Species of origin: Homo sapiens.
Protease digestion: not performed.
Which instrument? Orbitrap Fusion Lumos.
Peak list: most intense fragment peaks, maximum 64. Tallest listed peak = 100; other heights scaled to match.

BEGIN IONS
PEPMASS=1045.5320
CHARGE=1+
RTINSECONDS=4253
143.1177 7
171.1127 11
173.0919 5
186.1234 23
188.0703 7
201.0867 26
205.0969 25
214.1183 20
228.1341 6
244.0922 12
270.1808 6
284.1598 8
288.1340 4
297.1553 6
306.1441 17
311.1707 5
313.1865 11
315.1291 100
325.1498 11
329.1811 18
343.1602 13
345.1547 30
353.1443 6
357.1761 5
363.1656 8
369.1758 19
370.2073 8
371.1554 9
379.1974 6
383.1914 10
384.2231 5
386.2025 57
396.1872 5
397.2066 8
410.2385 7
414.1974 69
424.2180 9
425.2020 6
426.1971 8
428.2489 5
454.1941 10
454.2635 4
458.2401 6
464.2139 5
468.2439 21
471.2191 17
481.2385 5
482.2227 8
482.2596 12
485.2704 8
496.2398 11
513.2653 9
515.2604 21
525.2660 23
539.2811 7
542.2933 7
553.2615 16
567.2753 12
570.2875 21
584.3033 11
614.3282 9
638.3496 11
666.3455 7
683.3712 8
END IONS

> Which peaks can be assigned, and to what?
205.0969: y1 +W | 306.1441: y2 +T | 363.1656: y3 +G | 201.0867: b2 +AE | 315.1291: b3 +N | 414.1974: b4 +V | 513.2653: b5 +V | 570.2875: b6 +G | 683.3712: b7 +I | 288.1340: y2-H2O | 345.1547: y3-H2O | 458.2401: y4-H2O | 515.2604: y5-H2O | 614.3282: y6-H2O | 496.2398: b5-NH3 | 553.2615: b6-NH3 | 666.3455: b7-NH3 | 173.0919: a2 | 386.2025: a4 | 485.2704: a5 | 542.2933: a6 | 228.1341: int(GIG) | 270.1808: int(VGI) | 313.1865: int(NVV) | 325.1498: int(ENV-H2O) | 329.1811: int(GIGT) | 343.1602: int(ENV) | 370.2073: int(NVVG)

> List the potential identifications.
- AENVVGIGTW, probability 0.99